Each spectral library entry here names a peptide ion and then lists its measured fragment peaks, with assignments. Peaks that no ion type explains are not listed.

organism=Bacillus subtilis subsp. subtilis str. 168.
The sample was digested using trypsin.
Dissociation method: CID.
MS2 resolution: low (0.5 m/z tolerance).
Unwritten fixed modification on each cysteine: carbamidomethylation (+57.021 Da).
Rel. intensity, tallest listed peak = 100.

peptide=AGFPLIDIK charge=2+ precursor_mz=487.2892
{260.25, 7%} [y2]
{276.09, 15%} [b3]
{349.88, 26%} [y6 2+]
{375.31, 6%} [y3]
{423.45, 40%} [y7 2+]
{599.53, 7%} [b6]
{600.54, 1%} [b6 isotope]
{601.49, 3%} [y5]
{698.53, 100%} [y6]
{699.55, 20%} [y6 isotope]
{714.46, 8%} [b7]
{715.44, 3%} [b7 isotope]
{845.71, 4%} [y7]
Match probability: 0.99

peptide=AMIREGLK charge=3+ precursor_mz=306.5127
{175.03, 12%} [a2]
{202.99, 8%} [b2]
{300.10, 3%} [y3-NH3]
{358.30, 100%} [y6 2+]
{423.86, 23%} [y7 2+]
Match probability: 0.98